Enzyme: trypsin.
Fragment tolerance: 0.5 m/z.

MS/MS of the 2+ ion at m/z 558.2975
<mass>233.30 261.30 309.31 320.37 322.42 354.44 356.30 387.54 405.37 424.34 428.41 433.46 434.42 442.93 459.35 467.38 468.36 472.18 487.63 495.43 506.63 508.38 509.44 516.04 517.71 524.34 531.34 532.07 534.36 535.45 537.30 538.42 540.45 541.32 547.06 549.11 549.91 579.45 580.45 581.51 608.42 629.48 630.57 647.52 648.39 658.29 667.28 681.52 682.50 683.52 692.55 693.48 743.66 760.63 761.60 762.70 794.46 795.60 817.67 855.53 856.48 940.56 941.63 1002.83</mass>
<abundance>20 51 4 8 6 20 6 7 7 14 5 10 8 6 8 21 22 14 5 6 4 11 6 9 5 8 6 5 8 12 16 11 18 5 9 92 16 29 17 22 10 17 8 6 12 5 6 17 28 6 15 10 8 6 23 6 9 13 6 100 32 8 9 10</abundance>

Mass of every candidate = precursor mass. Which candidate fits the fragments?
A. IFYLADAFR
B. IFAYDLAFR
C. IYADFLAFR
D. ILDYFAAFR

Answer: A

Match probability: 0.99
Peak identities:
m/z 855.53: y7
m/z 549.11: parent-H2O++
m/z 261.30: b2
m/z 856.48: y7 M+1
m/z 579.45: y5
m/z 233.30: a2
m/z 537.30: b4
m/z 692.55: y6
m/z 424.34: b3
m/z 508.38: y4
m/z 608.42: b5
m/z 794.46: b7
m/z 941.63: b8
m/z 322.42: y2
m/z 428.41: y7++